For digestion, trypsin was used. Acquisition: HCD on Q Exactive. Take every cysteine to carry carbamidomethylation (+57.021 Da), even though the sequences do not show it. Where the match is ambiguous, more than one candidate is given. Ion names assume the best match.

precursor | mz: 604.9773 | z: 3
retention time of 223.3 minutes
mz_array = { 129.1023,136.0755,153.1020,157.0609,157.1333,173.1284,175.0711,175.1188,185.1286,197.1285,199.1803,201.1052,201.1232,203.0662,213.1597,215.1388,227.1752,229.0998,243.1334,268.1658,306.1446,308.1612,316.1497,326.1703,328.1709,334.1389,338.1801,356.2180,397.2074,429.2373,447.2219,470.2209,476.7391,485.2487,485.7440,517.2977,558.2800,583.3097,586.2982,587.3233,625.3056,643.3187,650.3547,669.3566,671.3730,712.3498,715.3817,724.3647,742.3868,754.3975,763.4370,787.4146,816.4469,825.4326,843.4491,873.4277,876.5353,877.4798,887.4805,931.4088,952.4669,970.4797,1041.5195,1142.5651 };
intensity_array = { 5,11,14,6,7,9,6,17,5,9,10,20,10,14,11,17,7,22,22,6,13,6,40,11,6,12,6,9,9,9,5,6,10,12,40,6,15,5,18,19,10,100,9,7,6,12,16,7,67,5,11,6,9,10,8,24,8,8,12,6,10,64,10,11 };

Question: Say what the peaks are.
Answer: 136.0755 imm Y, 175.0711 a2, 175.1188 y1, 197.1285 IT-H2O internal, 199.1803 LL-CO internal, 201.1052 PM-CO internal, 203.0662 b2, 215.1388 IT internal, 227.1752 LL internal, 229.0998 PM internal, 243.1334 LE internal, 306.1446 GTF internal, 316.1497 b3, 328.1709 PMV internal, 338.1801 y2, 356.2180 LLE internal, 429.2373 b4, 476.7391 y8-H2O^2, 485.2487 y3, 485.7440 y8^2, 558.2800 b5, 586.2982 y4, 625.3056 y5-H2O, 643.3187 y5, 742.3868 y6, 754.3975 b7-H2O, 825.4326 b8-H2O, 843.4491 b8, 873.4277 y7, 952.4669 y8-H2O, 970.4797 y8, 1041.5195 y9, 1142.5651 y10

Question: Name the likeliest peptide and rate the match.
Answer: SDLLEITAPMVGTFYR
Certainty: very high

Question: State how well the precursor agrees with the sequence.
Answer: The error is -1.5 ppm relative to the theoretical m/z of 604.9782.

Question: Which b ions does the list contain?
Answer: b2, b3, b4, b5 and b8.